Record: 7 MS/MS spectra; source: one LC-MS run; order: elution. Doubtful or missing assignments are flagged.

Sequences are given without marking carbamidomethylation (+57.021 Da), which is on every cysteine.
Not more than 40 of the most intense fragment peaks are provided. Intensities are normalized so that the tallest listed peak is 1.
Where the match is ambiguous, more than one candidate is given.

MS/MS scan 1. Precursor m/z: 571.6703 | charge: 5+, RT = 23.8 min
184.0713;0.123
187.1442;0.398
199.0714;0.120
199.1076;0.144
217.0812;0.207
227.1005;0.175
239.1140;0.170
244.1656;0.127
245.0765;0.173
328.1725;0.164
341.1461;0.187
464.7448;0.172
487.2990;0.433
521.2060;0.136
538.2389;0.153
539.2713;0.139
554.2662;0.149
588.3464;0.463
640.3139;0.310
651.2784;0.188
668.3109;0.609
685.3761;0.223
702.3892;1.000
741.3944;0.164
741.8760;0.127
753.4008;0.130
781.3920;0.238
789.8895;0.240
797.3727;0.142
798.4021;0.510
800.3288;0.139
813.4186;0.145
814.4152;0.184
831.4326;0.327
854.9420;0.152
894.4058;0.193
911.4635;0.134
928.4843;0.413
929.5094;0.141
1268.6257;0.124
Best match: NNTHAFDEDTLNGRPNEPENTSRPK via the M+1 peak
How sure: 90%
Next best: none in contention
Peaks accounted for: 199.0714 is internal-DT-H2O, 199.1076 is internal-EP-CO, 217.0812 is internal-DT, 227.1005 is internal-EP, 239.1140 is internal-TH, 244.1656 is y2, 245.0765 is internal-DE, 328.1725 is internal-NGR, 341.1461 is internal-PNE, 464.7448 is y8^2, 487.2990 is y4, 521.2060 is b5-NH3, 538.2389 is b5, 588.3464 is y5, 702.3892 is y6, 789.8895 is y14-NH3^2, 798.4021 is y14^2, 800.3288 is b7, 813.4186 is y7-H2O, 814.4152 is y7-H2O+i, 831.4326 is y7, 854.9420 is y15^2, 911.4635 is y8-NH3, 928.4843 is y8, 1268.6257 is y11

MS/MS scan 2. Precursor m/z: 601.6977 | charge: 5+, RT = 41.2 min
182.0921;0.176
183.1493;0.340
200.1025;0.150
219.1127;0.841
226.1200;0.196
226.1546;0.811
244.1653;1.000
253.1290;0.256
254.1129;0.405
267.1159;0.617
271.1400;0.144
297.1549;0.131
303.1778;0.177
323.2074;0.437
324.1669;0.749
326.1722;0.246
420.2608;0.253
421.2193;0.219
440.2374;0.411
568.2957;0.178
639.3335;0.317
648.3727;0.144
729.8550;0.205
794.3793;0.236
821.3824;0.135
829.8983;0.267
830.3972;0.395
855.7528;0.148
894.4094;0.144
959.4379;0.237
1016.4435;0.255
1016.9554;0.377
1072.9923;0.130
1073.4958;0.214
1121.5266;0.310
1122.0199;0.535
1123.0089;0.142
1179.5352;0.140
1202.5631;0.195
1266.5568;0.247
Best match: QAAAPPPKPLDEEAEMQRQFEAQHQR via the M+2 peak
How sure: 99%
Next best: none in contention
Peaks accounted for: 182.0921 is b2-H2O, 200.1025 is b2, 253.1290 is b3-H2O, 254.1129 is b3-NH3, 271.1400 is b3, 303.1778 is y2, 323.2074 is internal-PPK, 324.1669 is b4-H2O, 326.1722 is internal-PLD, 420.2608 is internal-PPPK, 421.2193 is b5-H2O, 440.2374 is y3, 568.2957 is y4, 639.3335 is y5, 648.3727 is internal-PPKPLD, 729.8550 is y11^2, 794.3793 is y12^2, 821.3824 is y13-NH3^2, 829.8983 is y13^2, 830.3972 is y13^2+i, 894.4094 is y14^2, 1016.4435 is y16^2, 1072.9923 is y17^2, 1073.4958 is y17^2+i, 1121.5266 is y18^2, 1122.0199 is y18^2+i

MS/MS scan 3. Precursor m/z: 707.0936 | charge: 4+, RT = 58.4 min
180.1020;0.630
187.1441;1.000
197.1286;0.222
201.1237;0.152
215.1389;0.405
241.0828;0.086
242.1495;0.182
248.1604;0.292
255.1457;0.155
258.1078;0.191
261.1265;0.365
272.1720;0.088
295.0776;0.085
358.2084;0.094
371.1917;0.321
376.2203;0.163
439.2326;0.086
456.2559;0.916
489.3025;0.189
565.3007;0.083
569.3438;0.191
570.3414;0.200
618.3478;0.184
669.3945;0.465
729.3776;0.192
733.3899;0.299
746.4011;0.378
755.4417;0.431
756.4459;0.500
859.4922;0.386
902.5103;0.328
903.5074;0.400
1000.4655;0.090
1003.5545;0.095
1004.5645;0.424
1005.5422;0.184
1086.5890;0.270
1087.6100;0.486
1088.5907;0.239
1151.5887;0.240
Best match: TLEEDRQQSNQELCAYIQELQTK via the M+1 peak
How sure: 85%
Next best: none in contention
Peaks accounted for: 180.1020 is y3-NH3^2, 187.1441 is a2, 197.1286 is b2-H2O, 215.1389 is b2, 248.1604 is y2, 358.2084 is y3-H2O, 371.1917 is internal-QEL, 376.2203 is y3, 489.3025 is y4, 618.3478 is y5, 729.3776 is y6-NH3, 746.4011 is y6, 859.4922 is y7, 1000.4655 is b8, 1005.5422 is y8-NH3

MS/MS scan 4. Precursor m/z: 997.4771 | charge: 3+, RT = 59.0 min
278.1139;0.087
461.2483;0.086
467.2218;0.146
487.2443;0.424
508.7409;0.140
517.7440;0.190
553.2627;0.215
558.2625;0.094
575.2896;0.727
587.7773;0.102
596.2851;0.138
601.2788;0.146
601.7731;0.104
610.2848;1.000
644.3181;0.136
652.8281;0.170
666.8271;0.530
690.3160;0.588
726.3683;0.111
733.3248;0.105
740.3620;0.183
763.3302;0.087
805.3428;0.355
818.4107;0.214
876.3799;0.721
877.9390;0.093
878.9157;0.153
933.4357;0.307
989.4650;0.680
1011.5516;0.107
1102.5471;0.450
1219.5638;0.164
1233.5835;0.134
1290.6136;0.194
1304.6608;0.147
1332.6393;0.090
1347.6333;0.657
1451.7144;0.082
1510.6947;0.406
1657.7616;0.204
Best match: GLCRPPHDTANLFYGGMLLADDNAGSAR via the M+1 peak
How sure: 99%
Next best: none in contention
Peaks accounted for: 278.1139 is internal-YGG, 461.2483 is y5, 467.2218 is b8^2, 487.2443 is b4, 508.7409 is b9-H2O^2, 517.7440 is b9^2, 553.2627 is b10^2, 558.2625 is y6-NH3, 575.2896 is y6, 601.2788 is b11-H2O^2, 601.7731 is b11-NH3^2, 610.2848 is b11^2, 666.8271 is b12^2, 690.3160 is y7, 740.3620 is b13^2, 805.3428 is y8, 818.4107 is b7, 876.3799 is y9, 878.9157 is b16^2, 933.4357 is b8, 989.4650 is y10, 1102.5471 is y11, 1219.5638 is b11, 1233.5835 is y12, 1290.6136 is y13, 1304.6608 is a12, 1332.6393 is b12, 1347.6333 is y14, 1510.6947 is y15, 1657.7616 is y16

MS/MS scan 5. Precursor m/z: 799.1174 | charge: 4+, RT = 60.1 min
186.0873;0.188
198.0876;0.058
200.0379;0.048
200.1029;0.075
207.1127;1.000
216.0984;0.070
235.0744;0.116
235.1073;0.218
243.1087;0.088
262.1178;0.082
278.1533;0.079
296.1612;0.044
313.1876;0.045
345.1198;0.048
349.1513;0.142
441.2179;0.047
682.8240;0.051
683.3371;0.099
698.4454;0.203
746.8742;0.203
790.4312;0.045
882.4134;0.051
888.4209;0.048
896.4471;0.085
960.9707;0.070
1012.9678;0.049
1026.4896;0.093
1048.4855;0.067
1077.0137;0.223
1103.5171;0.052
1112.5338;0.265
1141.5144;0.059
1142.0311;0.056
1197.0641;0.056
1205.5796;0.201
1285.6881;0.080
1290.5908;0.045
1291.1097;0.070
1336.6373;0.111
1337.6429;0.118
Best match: SFNAGASM(+15.99)WATMEALDRPGMPRDELYMK via the M+2 peak
How sure: 90%
Next best: none in contention
Peaks accounted for: 186.0873 is internal-NA, 198.0876 is internal-GAS-H2O, 200.1029 is internal-AGA, 207.1127 is a2, 216.0984 is internal-GAS, 235.0744 is internal-SM(+15.99), 235.1073 is b2, 243.1087 is internal-NAG, 262.1178 is internal-FN, 278.1533 is y2, 349.1513 is b3, 441.2179 is y3, 683.3371 is y5, 746.8742 is y12^2, 896.4471 is y15^2, 960.9707 is y16^2, 1026.4896 is y17^2, 1077.0137 is y18^2, 1103.5171 is y19-H2O^2, 1112.5338 is y19^2, 1197.0641 is y20-NH3^2, 1205.5796 is y20^2, 1336.6373 is y11, 1337.6429 is y11+i

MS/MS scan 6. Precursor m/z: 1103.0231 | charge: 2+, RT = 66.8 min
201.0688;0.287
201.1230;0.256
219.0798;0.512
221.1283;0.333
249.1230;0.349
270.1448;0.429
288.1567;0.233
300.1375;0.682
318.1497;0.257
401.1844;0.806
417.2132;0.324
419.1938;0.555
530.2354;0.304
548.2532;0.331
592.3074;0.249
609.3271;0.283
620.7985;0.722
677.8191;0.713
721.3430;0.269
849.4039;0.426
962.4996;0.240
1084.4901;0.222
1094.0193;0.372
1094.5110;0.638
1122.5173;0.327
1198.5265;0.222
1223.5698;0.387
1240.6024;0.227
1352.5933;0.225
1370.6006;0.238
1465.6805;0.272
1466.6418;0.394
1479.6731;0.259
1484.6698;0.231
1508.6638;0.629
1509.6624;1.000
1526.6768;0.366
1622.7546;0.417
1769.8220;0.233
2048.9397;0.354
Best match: MSVTFIGNN(+0.98)TCIQEMFRR
How sure: 75%
Next best: MSVTFIGN(+0.98)NTCIQEMFRR, 10%
Localization is not certain.
Peaks accounted for (best match): 201.0688 is b2-H2O, 201.1230 is internal-VT, 219.0798 is b2, 221.1283 is internal-TF-CO, 249.1230 is internal-TF, 270.1448 is internal-SVT-H2O, 288.1567 is internal-SVT, 300.1375 is b3-H2O, 318.1497 is b3, 401.1844 is b4-H2O, 419.1938 is b4, 548.2532 is b5-H2O, 592.3074 is y4-NH3, 609.3271 is y4, 620.7985 is y9^2, 721.3430 is y5-NH3, 849.4039 is y6-NH3, 962.4996 is y7-NH3, 1094.0193 is precursor-H2O^2, 1094.5110 is precursor-NH3^2, 1122.5173 is y8-NH3, 1223.5698 is y9-NH3, 1240.6024 is y9, 1508.6638 is y12-H2O, 1509.6624 is y12-NH3, 1526.6768 is y12, 1622.7546 is y13-NH3, 1769.8220 is y14-NH3

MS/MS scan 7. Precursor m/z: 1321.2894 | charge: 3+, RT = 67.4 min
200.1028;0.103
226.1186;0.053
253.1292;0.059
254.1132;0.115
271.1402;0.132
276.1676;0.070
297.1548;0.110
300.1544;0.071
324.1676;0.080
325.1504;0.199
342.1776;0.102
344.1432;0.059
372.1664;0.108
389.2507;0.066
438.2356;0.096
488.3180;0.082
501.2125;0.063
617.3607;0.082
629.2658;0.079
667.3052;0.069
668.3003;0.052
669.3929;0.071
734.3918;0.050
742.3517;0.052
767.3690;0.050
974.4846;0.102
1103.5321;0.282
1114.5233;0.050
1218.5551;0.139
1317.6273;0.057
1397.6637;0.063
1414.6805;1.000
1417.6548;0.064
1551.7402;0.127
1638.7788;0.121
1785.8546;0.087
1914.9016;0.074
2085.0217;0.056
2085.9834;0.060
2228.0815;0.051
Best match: QAAALDDFKESEEALDAAGIEFSHPVDENNEEVLTR via the M+2 peak
How sure: 90%
Next best: none in contention
Peaks accounted for: 200.1028 is b2, 253.1292 is b3-H2O, 254.1132 is b3-NH3, 271.1402 is b3, 276.1676 is y2, 300.1544 is internal-ALD, 324.1676 is b4-H2O, 325.1504 is b4-NH3, 342.1776 is b4, 344.1432 is internal-LDD, 372.1664 is internal-FSH, 389.2507 is y3, 438.2356 is b5-NH3, 488.3180 is y4, 501.2125 is internal-EFSH, 617.3607 is y5, 667.3052 is b7-H2O, 767.3690 is y13-H2O^2, 974.4846 is y8, 1103.5321 is y9, 1218.5551 is y10, 1317.6273 is y11, 1397.6637 is y12-NH3, 1414.6805 is y12, 1551.7402 is y13, 1638.7788 is y14, 1785.8546 is y15, 1914.9016 is y16

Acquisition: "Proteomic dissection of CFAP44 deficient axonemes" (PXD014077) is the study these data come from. Source organism: Leishmania mexicana MHOM/GT/2001/U1103. The study asks how loss of the axonemal protein CFAP44 changes the protein composition of the Leishmania mexicana flagellar axoneme. Flagellar skeletons were purified from CFAP44 knockout promastigotes and the parental Cas9 T7 line and compared by label-free quantitative proteomics. Conditions of this sample: strain: MHOM/GT/2001/U1103 Cas9 T7; material: flagellar skeletons (axonemes) of promastigotes; genotype: parental (Cas9 T7); extract: detergent- and salt-insoluble flagellar skeleton fraction. Proteins were subjected to digestion with trypsin. Data were collected with HCD fragmentation on Q Exactive.